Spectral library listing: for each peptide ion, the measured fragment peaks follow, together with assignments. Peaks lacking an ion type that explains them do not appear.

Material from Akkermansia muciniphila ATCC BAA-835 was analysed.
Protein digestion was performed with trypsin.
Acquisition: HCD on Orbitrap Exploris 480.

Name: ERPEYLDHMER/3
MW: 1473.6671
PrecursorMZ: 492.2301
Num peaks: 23
110.071 88 imm. H
136.075 59 imm. Y
175.119 40 y(1)
269.125 24 b(2)-NH3
286.151 19 b(2)
286.634 92 y(4)^2
304.161 26 y(2)
344.148 32 y(5)^2
400.688 13 y(6)^2
435.201 87 y(3)
449.214 30 y(10)^3
482.218 14 y(7)^2
486.225 74 parent-H2O^3
512.246 86 b(4)
520.741 23 b(8)^2
572.260 100 y(4)
595.271 20 y(9)^2
647.315 22 a(5)
675.309 97 b(5)
687.287 82 y(5)
788.399 19 b(6)
800.371 18 y(6)
903.420 90 b(7)
Confidence: 99%